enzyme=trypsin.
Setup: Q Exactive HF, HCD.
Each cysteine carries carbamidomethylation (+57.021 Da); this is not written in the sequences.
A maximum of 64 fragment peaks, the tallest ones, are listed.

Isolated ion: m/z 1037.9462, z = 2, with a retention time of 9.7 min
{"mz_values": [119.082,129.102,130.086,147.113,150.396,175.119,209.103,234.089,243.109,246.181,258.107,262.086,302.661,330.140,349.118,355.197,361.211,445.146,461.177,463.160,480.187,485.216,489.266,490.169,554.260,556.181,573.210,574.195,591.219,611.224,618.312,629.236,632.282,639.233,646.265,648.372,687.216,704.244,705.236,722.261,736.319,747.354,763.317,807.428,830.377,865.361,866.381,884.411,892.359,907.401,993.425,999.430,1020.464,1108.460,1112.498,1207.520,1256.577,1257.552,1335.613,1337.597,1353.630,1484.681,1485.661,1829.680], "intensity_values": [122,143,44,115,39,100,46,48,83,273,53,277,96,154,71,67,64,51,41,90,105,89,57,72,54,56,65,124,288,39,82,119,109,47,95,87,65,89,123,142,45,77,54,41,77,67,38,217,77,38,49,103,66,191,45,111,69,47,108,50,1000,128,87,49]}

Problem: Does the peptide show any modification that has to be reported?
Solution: None.

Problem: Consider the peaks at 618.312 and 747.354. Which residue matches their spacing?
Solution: Gap 129.042: glutamate (E), residue mass 129.043.

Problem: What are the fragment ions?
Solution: 147.113 (y1+ +K), 246.181 (y2+ +V), 361.211 (y3+ +D), 489.266 (y4+ +Q), 618.312 (y5+ +E), 747.354 (y6+ +E), 884.411 (y7+ +H), 999.430 (y8+ +D), 1256.577 (y11+ +GSL), 1353.630 (y12+ +P), 1484.681 (y13+ +M), 907.401 (y16++ +SNQ), 262.086 (b2+ +TC), 349.118 (b3+ +S), 463.160 (b4+ +N), 591.219 (b5+ +Q), 722.261 (b6+ +M), 129.102 (y1-H2O+), 130.086 (y1-NH3+), 1335.613 (y12-H2O+), 445.146 (b4-H2O+), 573.210 (b5-H2O+), 574.195 (b5-NH3+), 704.244 (b6-H2O+), 705.236 (b6-NH3+), 234.089 (a2+), 243.109 (internal-NQ), 258.107 (internal-EQ), 330.140 (internal-SNQ), 355.197 (internal-PGSL), 490.169 (internal-CSNQ)

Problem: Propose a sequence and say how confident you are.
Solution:
1. TCSNQMPGSLDHEEQDVK (confidence 0.99)